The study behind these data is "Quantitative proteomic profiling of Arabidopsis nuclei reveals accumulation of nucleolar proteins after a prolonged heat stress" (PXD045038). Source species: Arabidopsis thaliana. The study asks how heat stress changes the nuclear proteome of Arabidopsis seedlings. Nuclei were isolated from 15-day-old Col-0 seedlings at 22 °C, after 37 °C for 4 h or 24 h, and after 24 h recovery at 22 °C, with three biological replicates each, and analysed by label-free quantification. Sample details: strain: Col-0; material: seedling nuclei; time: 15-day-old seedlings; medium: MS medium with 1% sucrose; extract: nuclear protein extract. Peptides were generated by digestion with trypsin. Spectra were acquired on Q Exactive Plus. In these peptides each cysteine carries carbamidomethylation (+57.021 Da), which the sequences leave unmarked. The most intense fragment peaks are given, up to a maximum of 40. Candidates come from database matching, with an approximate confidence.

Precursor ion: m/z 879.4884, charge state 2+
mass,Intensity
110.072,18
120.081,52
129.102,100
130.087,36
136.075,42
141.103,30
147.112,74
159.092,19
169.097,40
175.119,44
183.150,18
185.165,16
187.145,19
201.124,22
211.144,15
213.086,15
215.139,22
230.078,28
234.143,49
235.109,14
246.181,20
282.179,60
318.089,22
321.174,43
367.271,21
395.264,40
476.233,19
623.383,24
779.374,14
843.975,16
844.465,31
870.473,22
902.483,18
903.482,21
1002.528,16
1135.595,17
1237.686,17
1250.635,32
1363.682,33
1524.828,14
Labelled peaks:
129.102  y1-H2O
130.087  y1-NH3
141.103  a2
147.112  y1
169.097  b2
183.150  internal-PI-CO
201.124  internal-LS
211.144  internal-PI
234.143  y2
282.179  b3
321.174  y3
367.271  a4
395.264  b4
623.383  b6
779.374  y7
843.975  y15^2
870.473  precursor-H2O^2
1135.595  y10
1237.686  b11
1250.635  y11
1363.682  y12
1524.828  b14
Proposed peptides: {"APIIIDLSREESLSSK": "confident, 99%"}
PTMs: none
Formula: C76H132N20O27
Theoretical neutral mass: 1756.9571 Da
Precursor mass error: +2.9 ppm
Intensity explained: 63%
Bonds covered: 11 of 15
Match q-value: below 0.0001
Observed mass: 1756.962 Da
Residues whose order the peaks leave open: L7-R9, S12-L13